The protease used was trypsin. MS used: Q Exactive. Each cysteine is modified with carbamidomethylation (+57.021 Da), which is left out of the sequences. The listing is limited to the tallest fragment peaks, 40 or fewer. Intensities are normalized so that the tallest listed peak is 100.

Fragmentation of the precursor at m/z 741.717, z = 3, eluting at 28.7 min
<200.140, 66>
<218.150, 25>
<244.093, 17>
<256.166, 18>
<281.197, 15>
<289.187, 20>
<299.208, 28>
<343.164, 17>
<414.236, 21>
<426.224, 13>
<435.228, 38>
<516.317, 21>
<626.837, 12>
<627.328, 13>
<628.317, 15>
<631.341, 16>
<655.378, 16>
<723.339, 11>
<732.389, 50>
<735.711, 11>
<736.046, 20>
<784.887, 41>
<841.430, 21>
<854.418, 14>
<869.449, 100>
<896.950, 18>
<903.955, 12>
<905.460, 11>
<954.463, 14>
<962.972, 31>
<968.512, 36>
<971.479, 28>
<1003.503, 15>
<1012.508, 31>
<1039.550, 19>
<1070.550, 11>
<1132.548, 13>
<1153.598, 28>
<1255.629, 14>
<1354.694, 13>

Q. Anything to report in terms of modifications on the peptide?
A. No reportable modification.

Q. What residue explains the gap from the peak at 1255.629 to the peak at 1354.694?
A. The step is 99.065; valine (V) has residue mass 99.068 and matches it.

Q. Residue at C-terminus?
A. K, that is, lysine.

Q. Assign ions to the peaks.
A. 200.14: b2; 218.15: y2; 244.09: internal DQ; 281.20: b3-H2O; 289.19: y3; 299.21: b3; 343.16: internal VDQ; 414.24: b4; 426.22: y8-H2O^2; 435.23: y8^2; 516.32: y5; 626.84: y12^2; 628.32: b12^2; 631.34: y6; 655.38: b6; 732.39: y7; 735.71: prec-H2O^3; 736.05: prec-NH3^3; 784.89: y15^2; 841.43: y16^2; 854.42: b16^2; 869.45: y8; 896.95: y17-NH3^2; 903.96: b17^2; 905.46: y17^2; 962.97: y18^2; 968.51: y9; 971.48: b9; 1003.50: b19^2; 1012.51: y19^2; 1039.55: y10; 1070.55: b10; 1153.60: y11; 1255.63: b12; 1354.69: b13

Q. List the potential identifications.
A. AKVDQLSNDVNAVHTDVQAAK
Match confidence: 0.99
Other possibilities: -

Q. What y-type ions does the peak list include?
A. y2, y3, y5, y6, y7, y8, y9, y10, y11, y12, y15, y16, y17, y18 and y19.

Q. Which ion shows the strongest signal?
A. Ion: y8. m/z: 869.449. Corresponds to the last 8 residues (HTDVQAAK), charge 1+.

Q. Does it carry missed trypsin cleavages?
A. After K2; 1 in total.

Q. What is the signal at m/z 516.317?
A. The signal at m/z 516.317 is annotated y5: the last 5 residues (VQAAK), charge 1+.